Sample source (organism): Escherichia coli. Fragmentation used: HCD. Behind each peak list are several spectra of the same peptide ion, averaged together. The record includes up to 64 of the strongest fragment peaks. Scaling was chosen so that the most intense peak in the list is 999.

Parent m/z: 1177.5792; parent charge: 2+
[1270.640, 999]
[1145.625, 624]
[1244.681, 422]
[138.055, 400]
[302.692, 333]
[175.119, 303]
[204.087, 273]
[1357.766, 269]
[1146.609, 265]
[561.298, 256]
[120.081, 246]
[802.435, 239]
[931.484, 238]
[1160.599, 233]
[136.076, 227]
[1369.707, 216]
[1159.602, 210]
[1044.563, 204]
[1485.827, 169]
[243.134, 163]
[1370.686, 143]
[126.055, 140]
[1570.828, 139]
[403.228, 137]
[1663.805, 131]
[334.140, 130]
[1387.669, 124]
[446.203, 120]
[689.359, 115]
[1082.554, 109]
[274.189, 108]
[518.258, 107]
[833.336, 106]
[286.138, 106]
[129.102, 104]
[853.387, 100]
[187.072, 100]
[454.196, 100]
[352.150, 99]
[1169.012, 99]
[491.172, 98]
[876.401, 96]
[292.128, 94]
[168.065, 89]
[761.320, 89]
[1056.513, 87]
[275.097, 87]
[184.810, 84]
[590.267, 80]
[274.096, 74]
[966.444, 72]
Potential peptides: {"DGISYTFSIVPNALGK(+58.01)DDEVR": 0.90}
Elemental formula: C103H160N26O37; Share of listed intensity explained: 20%; Order taken from the database: D1-I3, S4-F7, S8-I9, V10-L14, G15-D17
Assigned peaks:
immonium F 120.081
immonium Y 136.076
y1 175.119
y2 274.189
b3 286.138
y3 403.228
y4 518.258
b8-H2O 853.387
y7 876.401
b9-H2O 966.444
y19-H2O 2+ 1082.554
y12 1370.686
y14 1570.828